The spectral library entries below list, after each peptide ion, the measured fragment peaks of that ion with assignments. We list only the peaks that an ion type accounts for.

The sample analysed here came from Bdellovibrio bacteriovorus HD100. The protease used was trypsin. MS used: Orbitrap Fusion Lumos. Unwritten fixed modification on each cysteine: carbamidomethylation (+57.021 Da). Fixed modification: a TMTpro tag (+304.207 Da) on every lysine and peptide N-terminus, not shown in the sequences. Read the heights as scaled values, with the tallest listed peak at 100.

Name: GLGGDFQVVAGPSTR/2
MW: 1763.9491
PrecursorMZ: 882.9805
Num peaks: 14
362.2350 41 b1
447.3243 38 a2
460.2522 34 y4
475.3230 38 b2
500.2456 28 y5-NH3
517.2721 33 y5
532.3375 27 b3
588.3058 29 y6
687.3811 22 y7
704.3918 100 b5
851.4617 28 b6
979.5219 27 b7
1061.5676 97 y10
1177.6311 35 b9
Confidence: 0.99

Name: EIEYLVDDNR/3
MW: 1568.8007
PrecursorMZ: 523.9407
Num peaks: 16
136.0753 66 Imm-Y
175.1186 34 y1
272.1368 16 y2-NH3
289.1613 67 y2
305.2144 27 tag ion
404.1907 17 y3
406.2582 11 a1
434.2566 37 b1
519.2133 48 y4
547.3411 36 b2
618.2808 60 y5
676.3828 100 b3
731.3656 22 y6
811.4542 12 a4
839.4451 43 b4
952.5322 13 b5
Confidence: 0.99

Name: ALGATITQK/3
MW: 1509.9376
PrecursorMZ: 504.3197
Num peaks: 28
212.1028 8 internal-TQ-H2O
215.1385 7 internal-TI
230.1134 7 internal-TQ
281.6784 12 y2-NH3++
290.1933 5 y2++
305.2141 13 tag ion
348.2568 6 a1
376.2511 36 b1
451.3197 94 y1
461.3406 3 a2
489.3352 33 b2
546.3566 55 b3
561.3679 6 y2-H2O
562.3512 28 y2-NH3
579.3777 43 y2
589.4005 12 a4
617.3936 84 b4
680.4257 64 y3
690.4512 10 a5
700.4304 73 b5-H2O
718.4411 100 b5
776.4841 1 y4-NH3
793.5125 4 y4
803.5296 3 a6
813.5151 8 b6-H2O
831.5240 5 b6
876.5504 1 y5-H2O
914.5663 1 b7-H2O
Confidence: 0.99